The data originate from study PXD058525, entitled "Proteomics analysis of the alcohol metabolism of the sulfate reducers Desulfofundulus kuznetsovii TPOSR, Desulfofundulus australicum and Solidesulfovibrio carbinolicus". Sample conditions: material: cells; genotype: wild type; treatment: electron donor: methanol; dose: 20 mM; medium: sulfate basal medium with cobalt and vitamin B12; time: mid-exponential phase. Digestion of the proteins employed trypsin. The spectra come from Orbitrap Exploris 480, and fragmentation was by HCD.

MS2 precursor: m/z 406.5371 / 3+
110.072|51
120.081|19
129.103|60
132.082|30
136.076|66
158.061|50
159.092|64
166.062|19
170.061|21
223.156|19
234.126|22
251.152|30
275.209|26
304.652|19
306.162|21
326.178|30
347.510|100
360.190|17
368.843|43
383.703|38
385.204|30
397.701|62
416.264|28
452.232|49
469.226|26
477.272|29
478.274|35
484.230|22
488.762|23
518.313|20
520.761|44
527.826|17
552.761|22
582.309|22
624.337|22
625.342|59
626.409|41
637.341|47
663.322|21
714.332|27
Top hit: LHM(ox)THIM(ox)FR
Confidence: confident
Modified residues: oxidation on M3 and oxidation on M7
Formula: C53H84N16O13S2
Monoisotopic mass: 1216.5845 Da
Error: +4.1 ppm
Share of listed intensity explained: 30%
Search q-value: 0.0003
From protein: Adenylyl-sulfate reductase subunit alpha (aprA, A0A4P6HRV0)
Position in protein: 606-614
Observed mass: 1216.589 Da
Residues whose order the peaks leave open: M3-T4, M7-R9
Annotation:
mz,ion
110.072,Imm-H
120.081,Imm-F
223.156,a(2)
251.152,b(2)
360.190,y(5)^2+
368.843,y(8)^3+
385.204,precursor-CH4SO^3+
452.232,y(7)-CH4SO^2+
469.226,y(3)
484.230,y(7)^2+
518.313,y(4)-CH4SO
520.761,y(8)-CH4SO^2+
552.761,y(8)^2+
582.309,y(4)